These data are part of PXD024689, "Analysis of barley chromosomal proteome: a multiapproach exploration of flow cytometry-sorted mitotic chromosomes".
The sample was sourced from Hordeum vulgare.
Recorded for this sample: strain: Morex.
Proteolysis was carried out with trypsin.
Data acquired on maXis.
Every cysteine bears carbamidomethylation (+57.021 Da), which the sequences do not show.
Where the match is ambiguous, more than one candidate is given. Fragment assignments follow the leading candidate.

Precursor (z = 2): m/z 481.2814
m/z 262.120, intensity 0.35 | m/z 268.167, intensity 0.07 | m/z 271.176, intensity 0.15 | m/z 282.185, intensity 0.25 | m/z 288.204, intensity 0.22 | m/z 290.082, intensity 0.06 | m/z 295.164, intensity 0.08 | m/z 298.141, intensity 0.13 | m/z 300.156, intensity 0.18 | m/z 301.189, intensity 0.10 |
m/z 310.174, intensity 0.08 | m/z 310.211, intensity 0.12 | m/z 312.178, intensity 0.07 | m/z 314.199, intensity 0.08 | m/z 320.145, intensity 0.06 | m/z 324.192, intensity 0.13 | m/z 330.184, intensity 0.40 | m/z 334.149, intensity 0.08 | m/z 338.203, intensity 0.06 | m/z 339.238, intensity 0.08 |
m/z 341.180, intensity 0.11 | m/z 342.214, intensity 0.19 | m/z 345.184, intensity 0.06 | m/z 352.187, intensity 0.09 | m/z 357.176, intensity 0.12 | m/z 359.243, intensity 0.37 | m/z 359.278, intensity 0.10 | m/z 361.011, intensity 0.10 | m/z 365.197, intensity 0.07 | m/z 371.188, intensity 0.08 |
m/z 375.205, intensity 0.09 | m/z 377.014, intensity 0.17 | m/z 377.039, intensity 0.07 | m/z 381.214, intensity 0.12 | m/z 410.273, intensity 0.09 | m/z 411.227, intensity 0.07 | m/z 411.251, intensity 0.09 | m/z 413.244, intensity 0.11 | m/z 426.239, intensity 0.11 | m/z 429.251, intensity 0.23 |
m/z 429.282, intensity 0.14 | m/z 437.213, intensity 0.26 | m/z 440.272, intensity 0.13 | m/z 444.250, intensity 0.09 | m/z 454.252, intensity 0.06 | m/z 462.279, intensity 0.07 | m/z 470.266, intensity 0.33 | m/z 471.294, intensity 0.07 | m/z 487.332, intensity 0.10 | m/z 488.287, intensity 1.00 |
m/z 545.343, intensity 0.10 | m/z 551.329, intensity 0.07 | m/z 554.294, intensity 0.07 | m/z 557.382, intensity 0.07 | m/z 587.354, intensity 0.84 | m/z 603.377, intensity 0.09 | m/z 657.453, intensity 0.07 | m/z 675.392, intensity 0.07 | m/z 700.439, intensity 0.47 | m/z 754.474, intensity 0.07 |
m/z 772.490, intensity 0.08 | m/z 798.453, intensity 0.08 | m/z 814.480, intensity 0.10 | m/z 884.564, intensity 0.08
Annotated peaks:
288.204,y(2)+
359.243,y(3)+
488.287,y(4)+
587.354,y(5)+
700.439,y(6)+
814.480,y(7)+
262.120,b(2)+
375.205,b(3)+
271.176,y(2)-NH3+
342.214,y(3)-NH3+
300.156,int VEA
413.244,int LVEA
Peptide candidates:
1. FNLVEALR, high, 99%
Precursor error: +9.3 ppm
Bond coverage: 6 of 7
Species: Hordeum vulgare
Order taken from the database: L7-R8